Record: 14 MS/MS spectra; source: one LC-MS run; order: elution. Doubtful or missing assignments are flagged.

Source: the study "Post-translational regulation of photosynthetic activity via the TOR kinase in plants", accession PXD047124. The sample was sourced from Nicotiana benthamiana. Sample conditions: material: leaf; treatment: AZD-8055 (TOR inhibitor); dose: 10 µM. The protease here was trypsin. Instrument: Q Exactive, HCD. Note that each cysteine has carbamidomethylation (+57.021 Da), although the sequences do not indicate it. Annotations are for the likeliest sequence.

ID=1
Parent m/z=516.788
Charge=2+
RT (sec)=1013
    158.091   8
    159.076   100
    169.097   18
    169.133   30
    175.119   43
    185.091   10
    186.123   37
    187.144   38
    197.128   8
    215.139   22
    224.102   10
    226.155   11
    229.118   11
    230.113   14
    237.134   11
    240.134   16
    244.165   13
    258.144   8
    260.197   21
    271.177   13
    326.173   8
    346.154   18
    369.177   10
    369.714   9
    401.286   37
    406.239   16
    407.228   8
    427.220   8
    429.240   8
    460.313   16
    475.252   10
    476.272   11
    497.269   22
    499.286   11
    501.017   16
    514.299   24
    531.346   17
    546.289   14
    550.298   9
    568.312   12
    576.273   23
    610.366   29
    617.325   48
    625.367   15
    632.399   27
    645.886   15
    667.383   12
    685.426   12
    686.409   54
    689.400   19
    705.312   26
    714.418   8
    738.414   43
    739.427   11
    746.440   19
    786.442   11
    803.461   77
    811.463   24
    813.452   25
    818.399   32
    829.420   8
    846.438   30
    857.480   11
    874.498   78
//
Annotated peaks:
260.197	y2 +IK
460.313	y4 +SI
531.346	y5 +A
632.399	y6 +T
746.440	y7 +N
803.461	y8 +G
874.498	y9 +A
159.076	b2 +SA
230.113	b3 +A
786.442	y8-NH3
857.480	y9-NH3
429.240	y9-NH3^2+
Potential peptides: {"SAAGNTASIIK": "very high, 99%"}
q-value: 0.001; Order not fixed by the main ion series: S1-A2, S8-I9, I10-K11

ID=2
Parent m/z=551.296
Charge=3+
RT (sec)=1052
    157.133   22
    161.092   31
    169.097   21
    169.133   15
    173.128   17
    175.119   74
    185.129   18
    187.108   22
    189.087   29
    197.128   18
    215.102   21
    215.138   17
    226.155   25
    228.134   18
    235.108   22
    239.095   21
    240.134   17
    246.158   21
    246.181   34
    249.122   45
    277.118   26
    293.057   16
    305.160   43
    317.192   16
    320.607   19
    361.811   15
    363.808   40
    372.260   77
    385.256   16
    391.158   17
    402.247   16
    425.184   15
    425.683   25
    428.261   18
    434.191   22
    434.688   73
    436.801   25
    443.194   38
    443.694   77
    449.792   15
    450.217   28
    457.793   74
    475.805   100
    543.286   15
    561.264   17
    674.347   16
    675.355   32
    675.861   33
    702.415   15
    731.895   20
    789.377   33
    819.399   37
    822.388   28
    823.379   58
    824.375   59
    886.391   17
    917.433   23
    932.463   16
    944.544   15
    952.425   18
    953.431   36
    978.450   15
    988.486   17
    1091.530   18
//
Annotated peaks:
372.260	y3 +PKK
702.415	y6 +SKD
944.544	y8 +EI
675.355	y11^2+ +NYQ
731.895	y12^2+ +L
189.087	b2 +ST
561.264	b5-H2O
161.092	a2
675.861	y11^2+ 13C
Potential peptides: {"STLNYQEISKDPKK isolated at M+1": "moderate, 70%"}

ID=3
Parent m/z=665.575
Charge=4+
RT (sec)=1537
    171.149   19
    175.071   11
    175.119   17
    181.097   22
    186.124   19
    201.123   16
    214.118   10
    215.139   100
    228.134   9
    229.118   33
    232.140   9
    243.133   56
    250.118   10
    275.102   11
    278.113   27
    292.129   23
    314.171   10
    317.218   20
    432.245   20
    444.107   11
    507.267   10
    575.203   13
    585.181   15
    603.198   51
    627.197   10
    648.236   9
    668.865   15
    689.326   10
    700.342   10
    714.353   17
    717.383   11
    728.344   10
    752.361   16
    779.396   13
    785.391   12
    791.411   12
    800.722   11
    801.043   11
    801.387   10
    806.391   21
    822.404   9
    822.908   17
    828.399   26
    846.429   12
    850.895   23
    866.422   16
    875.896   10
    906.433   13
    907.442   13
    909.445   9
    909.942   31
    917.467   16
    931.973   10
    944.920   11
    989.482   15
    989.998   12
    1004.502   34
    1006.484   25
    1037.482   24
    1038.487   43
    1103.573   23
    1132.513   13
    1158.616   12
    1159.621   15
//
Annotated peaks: no assignments
Potential peptides: no peptide assigned

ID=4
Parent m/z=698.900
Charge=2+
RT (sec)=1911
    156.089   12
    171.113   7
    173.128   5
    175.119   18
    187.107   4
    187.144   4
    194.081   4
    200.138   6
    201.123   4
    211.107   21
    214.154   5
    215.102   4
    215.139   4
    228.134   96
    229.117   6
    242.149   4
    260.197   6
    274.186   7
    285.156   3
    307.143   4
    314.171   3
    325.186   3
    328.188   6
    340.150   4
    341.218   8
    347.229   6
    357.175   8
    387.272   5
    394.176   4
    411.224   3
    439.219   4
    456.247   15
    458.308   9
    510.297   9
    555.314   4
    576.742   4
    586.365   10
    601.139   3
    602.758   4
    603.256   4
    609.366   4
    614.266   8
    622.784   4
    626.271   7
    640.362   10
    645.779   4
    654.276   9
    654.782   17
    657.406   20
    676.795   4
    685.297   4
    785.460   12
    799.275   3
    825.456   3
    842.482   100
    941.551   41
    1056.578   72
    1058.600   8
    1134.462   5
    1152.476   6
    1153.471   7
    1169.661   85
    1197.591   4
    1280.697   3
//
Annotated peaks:
175.119	y1 +R
274.186	y2 +V
387.272	y3 +L
458.308	y4 +A
586.365	y5 +Q
657.406	y6 +A
785.460	y7 +Q
842.482	y8 +G
941.551	y9 +V
1056.578	y10 +D
1169.661	y11 +I
228.134	b2 +VQ
341.218	b3 +I
456.247	b4 +D
555.314	b5 +V
825.456	y8-NH3
1280.697	y12-NH3
640.362	y12-H2O^2+
211.107	b2-NH3
439.219	b4-NH3
200.138	a2
187.107	int(DV-CO)
201.123	int(ID-CO)
214.154	int(QI-CO)
215.102	int(DV)
229.117	int(ID)
242.149	int(QI)
285.156	int(VGQ)
328.188	int(IDV)
357.175	int(QID)
Potential peptides: {"VQIDVGQAQALVR": "moderate, 75%"}

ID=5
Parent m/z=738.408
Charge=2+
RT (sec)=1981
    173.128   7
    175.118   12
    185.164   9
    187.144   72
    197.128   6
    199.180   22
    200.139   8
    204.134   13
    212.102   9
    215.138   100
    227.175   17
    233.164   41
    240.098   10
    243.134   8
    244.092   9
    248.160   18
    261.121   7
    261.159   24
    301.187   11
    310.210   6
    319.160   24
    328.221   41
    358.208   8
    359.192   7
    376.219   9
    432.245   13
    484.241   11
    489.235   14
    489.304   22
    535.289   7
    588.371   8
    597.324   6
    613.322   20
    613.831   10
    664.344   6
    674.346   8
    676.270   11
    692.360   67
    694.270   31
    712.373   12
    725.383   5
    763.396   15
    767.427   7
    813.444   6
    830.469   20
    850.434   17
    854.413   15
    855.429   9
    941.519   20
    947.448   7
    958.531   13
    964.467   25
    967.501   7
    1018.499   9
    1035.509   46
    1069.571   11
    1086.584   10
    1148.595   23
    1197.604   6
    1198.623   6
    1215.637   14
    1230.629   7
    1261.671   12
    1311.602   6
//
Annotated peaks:
204.134	y2 +GK
319.160	y3 +N(+0.98)
432.245	y4 +I
692.360	y6 +PY
763.396	y7 +A
850.434	y8 +S
964.467	y9 +N
1035.509	y10 +A
1148.595	y11 +L
1261.671	y12 +I
215.138	b2 +TI
328.221	b3 +I
947.448	y9-NH3
197.128	b2-H2O
310.210	b3-H2O
767.427	b8-NH3
187.144	a2
199.180	int(II-CO)
227.175	int(II)
261.121	int(PY)
489.235	int(PYIN(+0.98))
Potential peptides: {"TIILANSAPYIN(+0.98)GK": "very high, 99%"}
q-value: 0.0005; Order not fixed by the main ion series: T1-I2, P9-Y10, G13-K14

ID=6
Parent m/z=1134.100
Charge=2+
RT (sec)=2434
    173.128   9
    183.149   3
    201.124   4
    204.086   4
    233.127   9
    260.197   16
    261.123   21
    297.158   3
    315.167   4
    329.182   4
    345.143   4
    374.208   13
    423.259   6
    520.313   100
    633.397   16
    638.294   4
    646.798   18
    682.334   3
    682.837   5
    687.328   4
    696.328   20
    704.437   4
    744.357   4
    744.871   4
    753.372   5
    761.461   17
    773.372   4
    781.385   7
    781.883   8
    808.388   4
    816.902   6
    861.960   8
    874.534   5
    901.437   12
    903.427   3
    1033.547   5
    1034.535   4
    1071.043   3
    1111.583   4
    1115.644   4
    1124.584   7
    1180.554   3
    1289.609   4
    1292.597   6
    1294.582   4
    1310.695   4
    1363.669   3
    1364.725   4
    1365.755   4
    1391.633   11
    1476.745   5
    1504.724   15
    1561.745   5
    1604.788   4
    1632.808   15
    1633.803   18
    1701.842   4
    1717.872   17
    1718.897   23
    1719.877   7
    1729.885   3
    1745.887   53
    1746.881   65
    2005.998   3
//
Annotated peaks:
260.197	y2 +LK
423.259	y3 +Y
520.313	y4 +P
633.397	y5 +L
704.437	y6 +A
761.461	y7 +G
874.534	y8 +I
861.960	y15^2+
201.124	b2 +TV
329.182	b3 +Q
901.437	b8
1292.597	b11 +YNN
646.798	b11^2+
1391.633	b12 +V
696.328	b12^2+
1504.724	b13 +I
1561.745	b14 +G
781.385	b14^2+
1632.808	b15 +A
816.902	b15^2+
1745.887	b16 +L
2005.998	b18 +PY
638.294	b11-NH3^2+
687.328	b12-H2O^2+
744.357	b13-NH3^2+
808.388	b15-NH3^2+
173.128	a2
1476.745	a13
1124.584	prec-NH3^2+
233.127	int(PY-CO)
261.123	int(PY)
374.208	int(LPY)
781.883	b14^2+ 13C
1633.803	b15 13C
1746.881	b16 13C
Potential peptides: {"TVQVDRSDYNNVIGALPYLK isolated at M+2": "very high, 99%"}
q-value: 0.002; Order not fixed by the main ion series: T1-V2, V4-D5, R6-D8, Y9-N11, L19-K20

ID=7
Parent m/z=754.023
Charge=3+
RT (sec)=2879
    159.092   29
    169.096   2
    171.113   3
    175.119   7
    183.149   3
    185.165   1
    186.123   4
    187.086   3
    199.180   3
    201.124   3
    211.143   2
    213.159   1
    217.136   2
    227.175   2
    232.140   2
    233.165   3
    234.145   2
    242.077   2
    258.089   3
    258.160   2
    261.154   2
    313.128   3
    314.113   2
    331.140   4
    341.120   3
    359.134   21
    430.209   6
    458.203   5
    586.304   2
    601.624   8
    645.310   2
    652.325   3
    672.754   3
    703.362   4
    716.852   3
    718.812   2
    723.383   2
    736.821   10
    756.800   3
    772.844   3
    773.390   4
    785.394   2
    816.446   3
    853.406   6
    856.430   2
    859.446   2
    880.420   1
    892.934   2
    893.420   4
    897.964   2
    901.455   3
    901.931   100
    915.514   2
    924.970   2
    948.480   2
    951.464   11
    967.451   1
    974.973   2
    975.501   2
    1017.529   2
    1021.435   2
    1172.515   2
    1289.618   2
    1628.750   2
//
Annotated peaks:
175.119	y1 +R
652.325	y10^2+
716.852	y11^2+ +E
773.390	y12^2+ +L
853.406	y13^2+ +C
901.931	y14^2+ +P
951.464	y15^2+ +V
359.134	b3 +N(+0.98)GW
458.203	b4 +V
892.934	y14-H2O^2+
893.420	y14-NH3^2+
341.120	b3-H2O
331.140	a3
430.209	a4
258.089	int(PC)
159.092	imm. W
Potential peptides: {"N(+0.98)GWVPCLEFETERGFVYR": "high, 85%"}
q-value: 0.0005; Order not fixed by the main ion series: N1-W3, F9-Y17

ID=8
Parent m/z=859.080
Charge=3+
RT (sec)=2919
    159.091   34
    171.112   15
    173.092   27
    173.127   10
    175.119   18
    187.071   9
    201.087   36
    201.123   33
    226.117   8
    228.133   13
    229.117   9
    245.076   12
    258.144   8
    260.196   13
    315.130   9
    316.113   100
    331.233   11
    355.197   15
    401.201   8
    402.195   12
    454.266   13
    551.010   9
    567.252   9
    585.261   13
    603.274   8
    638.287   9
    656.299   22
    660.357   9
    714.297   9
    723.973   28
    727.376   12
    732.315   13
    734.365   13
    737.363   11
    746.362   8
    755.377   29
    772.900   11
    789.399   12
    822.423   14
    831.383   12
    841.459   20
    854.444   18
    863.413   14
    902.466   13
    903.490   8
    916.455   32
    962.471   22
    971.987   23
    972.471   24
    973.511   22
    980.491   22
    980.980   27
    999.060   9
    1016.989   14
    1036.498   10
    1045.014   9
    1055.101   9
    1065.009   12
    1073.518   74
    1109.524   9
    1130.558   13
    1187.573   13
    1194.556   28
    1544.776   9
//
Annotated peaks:
260.196	y2 +LK
331.233	y3 +A
660.357	y6 +EAE
789.399	y7 +E
973.511	y9 +AL
1544.776	y14
772.900	y14^2+
822.423	y15^2+ +V
916.455	y17^2+ +GM
980.491	y18^2+ +Q
1045.014	y19^2+ +E
1073.518	y20^2+ +G
1187.573	y22^2+ +DL
201.087	b2 +AE
316.113	b3 +D
971.987	y18-NH3^2+
1036.498	y19-NH3^2+
1065.009	y20-NH3^2+
173.092	a2
171.112	int(LG)
187.071	int(GE)
201.123	int(DL-CO)
229.117	int(DL)
245.076	int(ED)
315.130	int(GEQ)
Potential peptides: {"AEDLGEQGMVDEAQKALEEAEALK isolated at M+1": "very high, 99%"}
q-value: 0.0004; Order not fixed by the main ion series: A1-E2, G8-M9, D11-K15, A16-L17, E19-E21, L23-K24

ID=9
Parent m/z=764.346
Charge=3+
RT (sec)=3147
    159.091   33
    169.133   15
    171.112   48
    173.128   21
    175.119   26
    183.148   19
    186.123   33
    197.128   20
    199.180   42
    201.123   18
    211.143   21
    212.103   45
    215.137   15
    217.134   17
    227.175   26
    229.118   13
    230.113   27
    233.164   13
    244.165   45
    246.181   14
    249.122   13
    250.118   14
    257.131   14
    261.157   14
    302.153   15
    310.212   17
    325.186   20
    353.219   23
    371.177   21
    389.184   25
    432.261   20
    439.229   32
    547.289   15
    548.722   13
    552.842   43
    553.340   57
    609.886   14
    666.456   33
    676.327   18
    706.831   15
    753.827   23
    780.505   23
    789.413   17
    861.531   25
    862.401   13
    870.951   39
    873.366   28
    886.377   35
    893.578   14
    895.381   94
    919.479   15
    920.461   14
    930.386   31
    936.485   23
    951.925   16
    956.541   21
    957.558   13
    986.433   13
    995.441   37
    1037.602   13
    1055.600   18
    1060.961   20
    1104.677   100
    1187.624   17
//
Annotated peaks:
246.181	y2 +VK
432.261	y3 +W
547.289	y4 +D
676.327	y5 +E
789.413	y6 +I
936.485	y7 +F
753.827	y13^2+
895.381	y16^2+ +PAD
951.925	y17^2+ +L
995.441	y18^2+ +S
1060.961	y19^2+ +M
171.112	b2 +GL
302.153	b3 +M
389.184	b4 +S
886.377	y16-H2O^2+
986.433	y18-H2O^2+
371.177	b4-H2O
159.091	imm. W
Potential peptides: {"GLMSLPADGSESTAFIEDWVK with a calcium ion in place of two protons (+37.947 Da); the site is not settled": "high, 90%"}

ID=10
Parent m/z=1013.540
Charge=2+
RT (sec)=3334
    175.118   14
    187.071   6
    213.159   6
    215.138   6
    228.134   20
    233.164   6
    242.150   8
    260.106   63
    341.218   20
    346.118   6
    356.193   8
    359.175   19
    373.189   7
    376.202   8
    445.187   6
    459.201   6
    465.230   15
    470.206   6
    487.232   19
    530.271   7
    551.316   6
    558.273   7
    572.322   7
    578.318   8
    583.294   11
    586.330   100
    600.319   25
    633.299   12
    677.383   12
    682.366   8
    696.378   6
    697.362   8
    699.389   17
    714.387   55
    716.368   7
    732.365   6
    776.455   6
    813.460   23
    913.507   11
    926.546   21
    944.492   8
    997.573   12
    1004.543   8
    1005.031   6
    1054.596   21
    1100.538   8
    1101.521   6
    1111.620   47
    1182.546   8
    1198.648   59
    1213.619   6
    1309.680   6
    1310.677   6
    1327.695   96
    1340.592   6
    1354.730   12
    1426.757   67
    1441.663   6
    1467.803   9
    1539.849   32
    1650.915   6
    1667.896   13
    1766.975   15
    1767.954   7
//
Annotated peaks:
465.230	y5
578.318	y6 +I
677.383	y7 +V
776.455	y8 +V
913.507	y9 +H
1354.730	y13
1467.803	y14 +L
260.106	b2 +VC
445.187	b4 +AN
558.273	b5 +L
1004.543	prec-NH3^2+
Potential peptides: {"VCANLLNDLVHVVIGSSSK isolated at M+1": "high, 85%"}
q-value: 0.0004; Order not fixed by the main ion series: V1-C2, A3-N4, N7-V10, G15-K19

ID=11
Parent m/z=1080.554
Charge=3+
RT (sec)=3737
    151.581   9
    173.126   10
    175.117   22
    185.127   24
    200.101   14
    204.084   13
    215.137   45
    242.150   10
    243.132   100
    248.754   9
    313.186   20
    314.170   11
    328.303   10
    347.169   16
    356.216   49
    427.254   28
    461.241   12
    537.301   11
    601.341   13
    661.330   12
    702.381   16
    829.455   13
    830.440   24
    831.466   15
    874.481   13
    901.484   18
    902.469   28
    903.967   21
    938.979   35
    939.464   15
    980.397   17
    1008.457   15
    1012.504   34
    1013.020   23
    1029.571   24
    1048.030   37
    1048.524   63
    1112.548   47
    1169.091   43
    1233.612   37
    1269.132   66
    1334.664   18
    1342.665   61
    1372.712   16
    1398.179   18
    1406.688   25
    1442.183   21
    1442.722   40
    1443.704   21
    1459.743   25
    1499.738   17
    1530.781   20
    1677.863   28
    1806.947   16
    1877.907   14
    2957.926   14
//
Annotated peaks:
175.117	y1 +R
601.341	y5
830.440	y7 +TQ
901.484	y8 +A
1029.571	y9 +K
1372.712	y12 +DLD
1459.743	y13 +S
1530.781	y14 +A
1677.863	y15 +F
938.979	y17^2+ +AQ
1012.504	y18^2+ +F
1048.030	y19^2+ +A
1112.548	y20^2+ +E
1169.091	y21^2+ +L
1233.612	y22^2+ +E
1269.132	y23^2+ +A
1342.665	y24^2+ +F
1406.688	y25^2+ +Q
243.132	b2 +LE
356.216	b3 +L
427.254	b4 +A
702.381	b6 +QF
902.469	b8 +AE
1442.722	y13-NH3
1398.179	y25-NH3^2+
537.301	b5-H2O
215.137	a2
185.127	int(LA)
200.101	int(AQ)
242.150	int(QL)
313.186	int(LAQ)
314.170	int(ELA)
347.169	int(AQF)
461.241	int(FAEL)
1048.524	y19^2+ 13C
Potential peptides: {"LELAQFAELEAFAQFASDLDKATQNQLAR isolated at M+1": "very high, 99%"}
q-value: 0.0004; Order not fixed by the main ion series: L1-E2, A13-Q14, D18-D20, T23-Q24, N25-A28

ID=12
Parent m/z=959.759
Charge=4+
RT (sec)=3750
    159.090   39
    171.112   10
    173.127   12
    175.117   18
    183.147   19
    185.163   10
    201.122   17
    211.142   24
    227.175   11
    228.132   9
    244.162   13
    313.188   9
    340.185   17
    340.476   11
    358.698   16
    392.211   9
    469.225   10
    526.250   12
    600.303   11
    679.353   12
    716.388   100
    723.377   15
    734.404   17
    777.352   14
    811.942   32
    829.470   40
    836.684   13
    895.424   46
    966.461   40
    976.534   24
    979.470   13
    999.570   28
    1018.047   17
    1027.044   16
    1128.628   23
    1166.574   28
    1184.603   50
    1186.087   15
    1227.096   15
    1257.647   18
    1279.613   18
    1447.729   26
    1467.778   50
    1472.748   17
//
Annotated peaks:
175.117	y1 +R
716.388	y6
358.698	y6^2+
829.470	y7 +L
999.570	y9 +GL
1128.628	y10 +E
1257.647	y11 +E
1467.778	y13 +PL
734.404	y13^2+
811.942	b15^2+
976.534	b18^2+ +ITD
1027.044	b19^2+ +T
1184.603	b21^2+ +WE
1018.047	b19-H2O^2+
171.112	int(GL)
173.127	int(SI-CO)
183.147	int(PL-CO)
201.122	int(SI)
211.142	int(PL)
227.175	int(LL)
340.185	int(EPL)
469.225	int(EPLE)
526.250	int(PLEEG)
159.090	imm. W
Potential peptides: {"RIVGLHQITSITSTDITDTWEPLEEGLLPLETTR isolated at M+1": "high, 90%"}
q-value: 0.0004; Order not fixed by the main ion series: R1-D15, I16-D18, W20-E21, P22-L23, G26-L27, P29-T33

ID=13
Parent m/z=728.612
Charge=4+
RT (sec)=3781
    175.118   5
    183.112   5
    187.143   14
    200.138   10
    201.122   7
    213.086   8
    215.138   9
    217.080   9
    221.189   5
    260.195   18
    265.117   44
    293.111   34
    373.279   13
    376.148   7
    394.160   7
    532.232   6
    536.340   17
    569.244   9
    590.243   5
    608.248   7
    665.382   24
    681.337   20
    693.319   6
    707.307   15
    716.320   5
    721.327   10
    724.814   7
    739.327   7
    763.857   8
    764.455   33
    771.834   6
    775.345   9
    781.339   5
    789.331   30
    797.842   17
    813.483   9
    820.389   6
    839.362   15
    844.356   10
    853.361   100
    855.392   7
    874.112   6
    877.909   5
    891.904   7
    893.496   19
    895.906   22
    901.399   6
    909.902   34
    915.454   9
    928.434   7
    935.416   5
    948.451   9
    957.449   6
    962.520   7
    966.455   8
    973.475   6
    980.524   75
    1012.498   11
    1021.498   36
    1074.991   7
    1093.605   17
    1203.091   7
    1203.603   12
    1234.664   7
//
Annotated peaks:
260.195	y2 +LK
373.279	y3 +L
187.143	y3^2+
536.340	y4 +Y
665.382	y5 +E
764.455	y6 +V
893.496	y7 +E
980.524	y8 +S
1093.605	y9 +L
915.454	y15^2+
1021.498	y17^2+ +PD
1203.091	y20^2+ +SYL
293.111	b2 +YE
394.160	b3 +T
962.520	y8-H2O
1012.498	y17-H2O^2+
376.148	b3-H2O
739.327	b6-H2O
265.117	a2
183.112	int(LS-H2O)
201.122	int(LS)
213.086	int(PD)
215.138	int(TL)
217.080	int(SE)
1203.603	y20^2+ 13C
Potential peptides: {"YETLSYLPDLSQEQLLSEVEYLLK with a potassium ion in place of a proton (+37.956 Da); the site is not settled": "high, 90%"}

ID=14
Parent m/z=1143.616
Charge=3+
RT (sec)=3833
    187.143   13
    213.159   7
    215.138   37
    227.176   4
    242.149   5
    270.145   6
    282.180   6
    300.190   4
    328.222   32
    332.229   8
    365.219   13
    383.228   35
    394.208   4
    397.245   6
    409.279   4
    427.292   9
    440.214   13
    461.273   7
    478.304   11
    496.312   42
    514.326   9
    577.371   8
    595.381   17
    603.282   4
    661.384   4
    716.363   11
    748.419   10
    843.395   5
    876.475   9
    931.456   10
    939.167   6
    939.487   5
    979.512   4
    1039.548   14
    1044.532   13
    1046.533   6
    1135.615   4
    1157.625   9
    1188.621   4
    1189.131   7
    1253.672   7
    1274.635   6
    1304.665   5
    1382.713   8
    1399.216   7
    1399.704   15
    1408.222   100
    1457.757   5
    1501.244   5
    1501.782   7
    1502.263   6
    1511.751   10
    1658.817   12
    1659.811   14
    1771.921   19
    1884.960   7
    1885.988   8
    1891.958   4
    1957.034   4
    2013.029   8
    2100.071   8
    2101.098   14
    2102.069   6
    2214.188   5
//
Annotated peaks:
332.229	y3 +GKK
461.273	y4 +E
661.384	y6 +TV
748.419	y7 +S
876.475	y8 +Q
1039.548	y9 +Y
1253.672	y11 +TL
1382.713	y12 +E
1511.751	y13 +E
1658.817	y14 +F
1771.921	y15 +L
1884.960	y16 +I
2013.029	y18 +GA
2100.071	y19 +S
1188.621	y21^2+ +YI
1274.635	y23^2+ +GD
1408.222	y26^2+ +PGL
1457.757	y27^2+ +V
1501.244	y28^2+ +S
215.138	b2 +TL
328.222	b3 +L
427.292	b4 +V
514.326	b5 +S
1135.615	y10-NH3
1399.216	y26-H2O^2+
1399.704	y26-NH3^2+
409.279	b4-H2O
496.312	b5-H2O
595.381	b6-H2O
187.143	a2
213.159	int(LV)
227.176	int(LL)
242.149	int(GAI)
282.180	int(LVS-H2O)
300.190	int(LVS)
383.228	int(VSVP)
440.214	int(PGLGD)
1189.131	y21^2+ 13C
1659.811	y14 13C
Potential peptides: {"TLLVSVPGLGDYISGAILFEETLYQSTVEGKK isolated at M+1": "very high, 99%"}
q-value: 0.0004; Order not fixed by the main ion series: T1-L2, P7-L9, G10-D11, Y12-I13, G15-A16, T22-L23, T27-V28, G30-K32